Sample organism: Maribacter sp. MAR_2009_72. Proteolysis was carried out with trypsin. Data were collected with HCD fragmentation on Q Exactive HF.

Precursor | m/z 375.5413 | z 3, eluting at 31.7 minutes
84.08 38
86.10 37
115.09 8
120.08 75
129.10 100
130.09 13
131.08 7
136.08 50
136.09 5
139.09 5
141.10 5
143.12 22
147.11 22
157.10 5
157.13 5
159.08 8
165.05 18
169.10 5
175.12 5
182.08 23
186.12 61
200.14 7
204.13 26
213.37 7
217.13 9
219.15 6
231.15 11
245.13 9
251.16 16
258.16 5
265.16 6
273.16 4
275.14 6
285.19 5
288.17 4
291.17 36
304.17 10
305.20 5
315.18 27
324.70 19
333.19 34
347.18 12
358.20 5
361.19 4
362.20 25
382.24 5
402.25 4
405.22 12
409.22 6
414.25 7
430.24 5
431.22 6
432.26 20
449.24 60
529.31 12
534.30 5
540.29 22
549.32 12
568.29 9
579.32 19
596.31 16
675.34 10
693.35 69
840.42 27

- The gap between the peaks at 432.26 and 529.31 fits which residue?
  The peaks are 97.05 apart, matching proline (P) with residue mass 97.05.

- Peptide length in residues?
  The peptide is 11 residues long.

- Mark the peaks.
  147.11 → y1 +K
204.13 → y2 +G
291.17 → y3 +S
362.20 → y4 +A
449.24 → y5 +S
596.31 → y6 +F
693.35 → y7 +P
347.18 → y7 2+
840.42 → y8 +F
157.10 → b2 +VG
285.19 → b3 +K
432.26 → b4 +F
529.31 → b5 +P
265.16 → b5 2+
130.09 → y1-NH3
186.12 → y2-H2O
273.16 → y3-H2O
431.22 → y5-H2O
675.34 → y7-H2O
139.09 → b2-H2O
414.25 → b4-H2O
409.22 → b8-NH3 2+
129.10 → a2
131.08 → int SA-CO
159.08 → int SA
217.13 → int FP-CO
245.13 → int FP
333.19 → int GKF
430.24 → int GKFP
84.08 → imm(K-NH3)
120.08 → imm(F)

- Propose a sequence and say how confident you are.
  VGKFPFSASGK, probability 99%

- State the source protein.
  Dihydrolipoyl dehydrogenase (SAMN05192545_0618, A0ABY0U3X4, Maribacter dokdonensis), residues 373 to 383 (other genes whose proteins hold it: 2).